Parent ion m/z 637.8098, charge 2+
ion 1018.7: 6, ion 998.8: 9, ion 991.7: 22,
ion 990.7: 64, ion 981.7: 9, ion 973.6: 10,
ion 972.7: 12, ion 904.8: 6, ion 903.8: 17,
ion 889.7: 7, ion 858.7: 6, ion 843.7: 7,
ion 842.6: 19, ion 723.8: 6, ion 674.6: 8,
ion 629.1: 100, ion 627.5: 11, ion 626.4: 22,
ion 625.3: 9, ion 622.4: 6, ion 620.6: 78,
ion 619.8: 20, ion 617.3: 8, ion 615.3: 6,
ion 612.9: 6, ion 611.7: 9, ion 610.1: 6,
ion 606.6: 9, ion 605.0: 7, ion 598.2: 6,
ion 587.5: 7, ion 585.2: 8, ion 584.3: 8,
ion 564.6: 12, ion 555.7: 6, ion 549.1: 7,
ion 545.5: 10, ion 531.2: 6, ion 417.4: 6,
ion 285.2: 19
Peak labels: 545.5 (y_4+); 674.6 (y_5+ +E); 903.8 (y_7+ +TQ); 990.7 (y_8+ +S); 564.6 (y_9++ +H); 285.2 (b_2+ +FH); 972.7 (b_8+); 584.3 (b_5-NH3+); 629.1 (prec-H2O++); 904.8 (y_7+ 13C); 991.7 (y_8+ 13C)
Candidate peptides:
  FHSTQELEQR (prob. 99%)
PTMs: none
Formula: C54H83N17O19
Calculated mass: 1273.6051 Da
Error: -0.1 ppm
Share of listed intensity explained: 47%
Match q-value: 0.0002
Neutral mass: 1273.605 Da
Order not shown by the fragments: T4-Q5, L7-E8, Q9-R10

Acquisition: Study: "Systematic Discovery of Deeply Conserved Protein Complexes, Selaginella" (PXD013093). Source organism: Selaginella moellendorffii. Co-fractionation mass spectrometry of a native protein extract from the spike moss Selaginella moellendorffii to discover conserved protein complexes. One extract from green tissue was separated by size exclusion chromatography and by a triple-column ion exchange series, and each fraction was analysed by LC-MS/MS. The sample: run type: fraction series; material: green tissue; extract: native protein extract, size exclusion chromatography; fraction: SEC fraction 12. Cleaved with trypsin. Measured on Orbitrap Fusion Lumos. Fragment m/z values are accurate only to about 0.5.